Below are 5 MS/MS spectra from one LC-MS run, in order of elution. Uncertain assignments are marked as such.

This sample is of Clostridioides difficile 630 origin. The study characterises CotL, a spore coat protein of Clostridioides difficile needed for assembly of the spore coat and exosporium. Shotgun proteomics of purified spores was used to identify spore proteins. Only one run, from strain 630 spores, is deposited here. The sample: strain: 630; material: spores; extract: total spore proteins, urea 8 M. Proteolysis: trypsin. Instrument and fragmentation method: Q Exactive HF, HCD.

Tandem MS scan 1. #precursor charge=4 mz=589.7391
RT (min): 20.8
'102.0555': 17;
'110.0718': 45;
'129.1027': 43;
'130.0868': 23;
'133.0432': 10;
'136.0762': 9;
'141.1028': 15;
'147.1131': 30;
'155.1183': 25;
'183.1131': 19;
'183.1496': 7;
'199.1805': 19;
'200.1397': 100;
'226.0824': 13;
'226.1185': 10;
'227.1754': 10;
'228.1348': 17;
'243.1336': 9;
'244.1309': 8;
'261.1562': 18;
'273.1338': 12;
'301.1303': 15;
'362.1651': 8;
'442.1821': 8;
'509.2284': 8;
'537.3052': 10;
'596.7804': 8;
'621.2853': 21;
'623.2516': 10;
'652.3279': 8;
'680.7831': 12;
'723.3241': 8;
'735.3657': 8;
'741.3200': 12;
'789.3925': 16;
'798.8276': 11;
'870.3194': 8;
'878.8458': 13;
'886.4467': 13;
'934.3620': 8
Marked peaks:
ion	m/z
y(1)	147.1131
y(2)	261.1562
y(4)	537.3052
y(5)	652.3279
y(6)	789.3925
y(9)^2	596.7804
y(11)^2	741.3200
y(12)^2	798.8276
y(13)^2	878.8458
b(2)	228.1348
y(1)-18	129.1027
y(1)-17	130.0868
y(2)-17	244.1309
y(14)-18^2	934.3620
a(2)	200.1397
int(IE)	243.1336
immonium E	102.0555
immonium H	110.0718
immonium C(cam)	133.0432
immonium Y	136.0762
Potential peptides: {"NIENEC(cam)N(deam)C(cam)EHEHHDYLNK": 0.98}
Formula: C95H138N30O37S2; Neutral mass: 2354.927 Da

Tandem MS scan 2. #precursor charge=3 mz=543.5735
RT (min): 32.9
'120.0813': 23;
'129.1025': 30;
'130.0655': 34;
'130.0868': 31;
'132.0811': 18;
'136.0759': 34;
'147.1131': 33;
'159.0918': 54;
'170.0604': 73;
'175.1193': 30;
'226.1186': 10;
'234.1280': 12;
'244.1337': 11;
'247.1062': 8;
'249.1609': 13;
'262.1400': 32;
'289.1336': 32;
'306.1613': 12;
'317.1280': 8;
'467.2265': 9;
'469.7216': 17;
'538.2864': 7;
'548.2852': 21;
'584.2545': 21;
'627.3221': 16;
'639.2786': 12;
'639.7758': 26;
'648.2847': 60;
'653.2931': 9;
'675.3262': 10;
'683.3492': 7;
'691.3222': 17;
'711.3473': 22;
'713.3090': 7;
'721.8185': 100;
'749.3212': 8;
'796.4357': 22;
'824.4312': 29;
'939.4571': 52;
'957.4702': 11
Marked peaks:
ion	m/z
y(1)	175.1193
y(3)	467.2265
y(4)	653.2931
y(6)^2	469.7216
y(8)^2	584.2545
y(9)^2	648.2847
y(10)^2	721.8185
y(9)-18^2	639.2786
y(9)-17^2	639.7758
y(10)-17^2	713.3090
a(2)	306.1613
immonium F	120.0813
immonium Y	136.0759
immonium W	159.0918
Potential peptides: {"WFQNDREE(cam)YER": 0.65, "WFQNDRE(cam)EYER": 0.05, "something unlisted": 0.30}
The site of the modification is ambiguous.
Neutral mass: 1627.699 Da

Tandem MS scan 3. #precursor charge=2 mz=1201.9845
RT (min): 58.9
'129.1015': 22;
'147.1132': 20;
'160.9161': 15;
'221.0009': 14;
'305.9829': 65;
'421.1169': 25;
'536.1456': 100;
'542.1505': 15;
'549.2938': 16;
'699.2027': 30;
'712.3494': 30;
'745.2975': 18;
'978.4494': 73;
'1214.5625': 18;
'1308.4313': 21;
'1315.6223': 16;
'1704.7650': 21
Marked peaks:
ion	m/z
y(1)	147.1132
y(5)	549.2938
y(6)	712.3494
y(8)	978.4494
y(10)	1214.5625
y(11)	1315.6223
y(14)	1704.7650
b(3)	421.1169
b(4)	536.1456
b(5)	699.2027
y(1)-18	129.1015
b(10)-18	1308.4313
Potential peptides: {"C(cam)YN(-nh3)DYEEMTHVHEYSESVK": 0.75, "something unlisted": 0.25}
Neutral mass: 2401.954 Da

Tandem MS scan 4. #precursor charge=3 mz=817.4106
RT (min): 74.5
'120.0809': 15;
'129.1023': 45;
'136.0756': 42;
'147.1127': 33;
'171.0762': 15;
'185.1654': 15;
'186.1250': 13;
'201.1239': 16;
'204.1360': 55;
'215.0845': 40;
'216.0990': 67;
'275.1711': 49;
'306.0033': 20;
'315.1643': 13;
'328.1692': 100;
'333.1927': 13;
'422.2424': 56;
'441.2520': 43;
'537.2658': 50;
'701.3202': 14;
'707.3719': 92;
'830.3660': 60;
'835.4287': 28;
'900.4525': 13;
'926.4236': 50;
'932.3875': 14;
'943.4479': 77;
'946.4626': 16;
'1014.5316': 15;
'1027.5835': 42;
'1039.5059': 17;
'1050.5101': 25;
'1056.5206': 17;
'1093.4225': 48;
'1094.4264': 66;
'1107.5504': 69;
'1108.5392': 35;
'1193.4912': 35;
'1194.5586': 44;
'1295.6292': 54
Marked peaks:
ion	m/z
y(1)	147.1127
y(2)	204.1360
y(3)	275.1711
y(4)	422.2424
y(5)	537.2658
y(7)	707.3719
y(8)	835.4287
y(10)	1050.5101
y(11)	1107.5504
y(12)	1194.5586
y(13)	1295.6292
b(2)	216.0990
b(3)	315.1643
b(7)	830.3660
b(8)	943.4479
b(9)	1056.5206
y(1)-18	129.1023
y(2)-18	186.1250
y(9)-17	946.4626
b(8)-17	926.4236
b(9)-17	1039.5059
int(VT)	201.1239
immonium F	120.0809
Potential peptides: {"TNVNK(carb)DDILVTSGSQQGLDFAGK": 0.85, "something unlisted": 0.15}
Formula: C103H168N30O39; Neutral mass: 2449.210 Da

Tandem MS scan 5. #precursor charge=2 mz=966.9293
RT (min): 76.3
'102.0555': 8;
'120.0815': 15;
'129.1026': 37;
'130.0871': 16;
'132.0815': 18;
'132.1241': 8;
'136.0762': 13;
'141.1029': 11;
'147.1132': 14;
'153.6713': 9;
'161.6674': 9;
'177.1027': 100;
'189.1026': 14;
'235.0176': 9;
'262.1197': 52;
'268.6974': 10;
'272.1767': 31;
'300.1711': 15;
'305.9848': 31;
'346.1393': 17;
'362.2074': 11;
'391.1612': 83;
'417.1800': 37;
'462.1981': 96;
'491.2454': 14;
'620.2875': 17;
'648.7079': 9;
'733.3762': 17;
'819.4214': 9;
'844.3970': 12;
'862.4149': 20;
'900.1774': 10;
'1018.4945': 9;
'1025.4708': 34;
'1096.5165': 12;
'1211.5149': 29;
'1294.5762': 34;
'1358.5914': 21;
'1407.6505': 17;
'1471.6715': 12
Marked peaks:
ion	m/z
y(1)	147.1132
y(3)	362.2074
y(4)	491.2454
y(5)	620.2875
y(6)	733.3762
y(7)	862.4149
y(8)	1025.4708
y(9)	1096.5165
y(11)	1358.5914
y(12)	1471.6715
b(2)	262.1197
b(3)	391.1612
b(4)	462.1981
y(1)-18	129.1026
y(1)-17	130.0871
y(7)-18	844.3970
y(11)-64	1294.5762
a(1)	177.1027
immonium E	102.0555
immonium F	120.0815
immonium Y	136.0762
Potential peptides: {"(cam)-FGEALM(ox)DAYELEESQK": 0.75, "something unlisted": 0.25}
Neutral mass: 1931.844 Da